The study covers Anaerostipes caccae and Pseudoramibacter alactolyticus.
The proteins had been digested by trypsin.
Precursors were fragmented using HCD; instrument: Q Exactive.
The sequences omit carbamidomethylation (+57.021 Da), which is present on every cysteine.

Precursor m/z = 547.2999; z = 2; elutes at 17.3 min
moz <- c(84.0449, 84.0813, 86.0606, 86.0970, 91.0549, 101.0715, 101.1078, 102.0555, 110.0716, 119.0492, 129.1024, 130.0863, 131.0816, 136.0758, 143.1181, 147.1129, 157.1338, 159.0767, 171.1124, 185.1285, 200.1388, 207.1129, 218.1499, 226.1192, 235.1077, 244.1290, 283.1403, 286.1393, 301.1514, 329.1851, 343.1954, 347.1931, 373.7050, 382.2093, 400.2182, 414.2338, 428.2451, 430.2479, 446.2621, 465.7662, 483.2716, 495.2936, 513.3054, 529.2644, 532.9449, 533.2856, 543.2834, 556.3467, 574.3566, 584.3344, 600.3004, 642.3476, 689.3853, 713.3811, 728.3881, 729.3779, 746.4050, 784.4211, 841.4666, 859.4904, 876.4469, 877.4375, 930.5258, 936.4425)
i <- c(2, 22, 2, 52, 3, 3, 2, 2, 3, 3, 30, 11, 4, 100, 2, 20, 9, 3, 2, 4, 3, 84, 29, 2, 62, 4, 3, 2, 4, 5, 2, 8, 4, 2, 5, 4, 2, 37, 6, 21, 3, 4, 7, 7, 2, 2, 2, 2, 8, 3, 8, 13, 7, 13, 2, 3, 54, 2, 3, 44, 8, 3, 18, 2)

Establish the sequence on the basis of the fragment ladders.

Precursor m/z = 547.2999, charge = 2+, neutral mass = 1092.585 Da.

y series, read from the C-terminus, starting from water plus a proton (19.018):
y1 147.1129: +128.0951 = K
y2 218.1499: +71.0370 = A
y3 347.1931: +129.0432 = E
y4 446.2621: +99.0690 = V
y5 574.3566: +128.0945 = K
y6 689.3853: +115.0287 = D
y7 746.4050: +57.0197 = G
y8 859.4904: +113.0854 = L/I
y9 930.5258: +71.0354 = A
From: last y ion; to: whole peptide (MH+); difference: 163.07 = Y

b series (read from the N-terminus; start 1.007, a proton):
b2 235.1077: +234.1004 = possibly A + Y, or F + S, or H + P (order not shown)
b 876.4469: +641.3392 = an unassigned stretch
Subtracting water and the last b ion from MH+: 199.14 = possibly A + K (order not shown)

The sequence assigned to this spectrum is YALGDKVEAK, and its computed mass is 1092.582 Da. The steps do not tell L from I, so the letters chosen there are not shown by the ladders.

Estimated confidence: 99%
Peak assignments:
84.0449 immonium E-18
84.0813 immonium K-17
86.0970 immonium L/I
101.1078 immonium K
102.0555 immonium E
129.1024 y1-18
130.0863 y1-17
136.0758 immonium Y
143.1181 int(LG-28)
147.1129 y1
157.1338 int(AL-28)
171.1124 int(LG)
185.1285 int(AL)
200.1388 y2-18
207.1129 a2
218.1499 y2
235.1077 b2
244.1290 int(DK)
286.1393 int(LGD)
301.1514 int(GDK)
329.1851 y3-18
343.1954 int(DKV)
347.1931 y3
373.7050 y7^2
400.2182 int(GDKV)
414.2338 int(LGDK)
430.2479 y8^2
446.2621 y4
465.7662 y9^2
556.3467 y5-18
574.3566 y5
689.3853 y6
728.3881 y7-18
729.3779 y7-17
746.4050 y7
859.4904 y8
876.4469 b8
930.5258 y9